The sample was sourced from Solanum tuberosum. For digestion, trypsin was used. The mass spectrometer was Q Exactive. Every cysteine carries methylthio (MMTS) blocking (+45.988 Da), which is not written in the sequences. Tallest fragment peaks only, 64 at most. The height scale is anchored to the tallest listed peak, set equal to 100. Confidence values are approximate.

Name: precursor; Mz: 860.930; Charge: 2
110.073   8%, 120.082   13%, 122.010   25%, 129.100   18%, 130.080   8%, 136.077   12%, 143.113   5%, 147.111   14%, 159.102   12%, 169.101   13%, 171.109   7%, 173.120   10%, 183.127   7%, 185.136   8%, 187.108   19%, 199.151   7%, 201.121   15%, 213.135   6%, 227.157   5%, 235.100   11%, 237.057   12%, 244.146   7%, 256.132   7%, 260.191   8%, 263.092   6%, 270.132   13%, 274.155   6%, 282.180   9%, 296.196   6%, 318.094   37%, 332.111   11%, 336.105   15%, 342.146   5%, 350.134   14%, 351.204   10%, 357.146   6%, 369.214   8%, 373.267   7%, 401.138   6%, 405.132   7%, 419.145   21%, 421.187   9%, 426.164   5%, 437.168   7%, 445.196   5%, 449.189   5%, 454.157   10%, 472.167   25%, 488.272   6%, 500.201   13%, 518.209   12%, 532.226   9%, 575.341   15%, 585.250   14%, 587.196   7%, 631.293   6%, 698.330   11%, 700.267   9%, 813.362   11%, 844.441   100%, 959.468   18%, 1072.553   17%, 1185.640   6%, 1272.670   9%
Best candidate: VSCLSIIDPGDSDIIK
Assignment confidence: firm
Mods: only the fixed ones; Elemental formula: C73H125N17O26S2; Bond coverage: 9 of 15; Protein: Ribosomal protein eL8/eL30/eS12/Gadd45 domain-containing protein (KY290_022242, A0ABQ7V3S4); Protein positions: 92-107; Order not shown by the fragments: V1-S2, P9-D11, S12-I15
Assigned peaks: 844.441 -> y8, 318.094 -> b3-H2O, 472.167 -> int PGDSD, 187.108 -> b2, 959.468 -> y9, 1072.553 -> y10, 575.341 -> y5, 336.105 -> b3, 585.250 -> int PGDSDI, 147.111 -> y1, 518.209 -> b5-H2O, 1272.670 -> y12, 1185.640 -> y11, 631.293 -> b6-H2O, 449.189 -> b4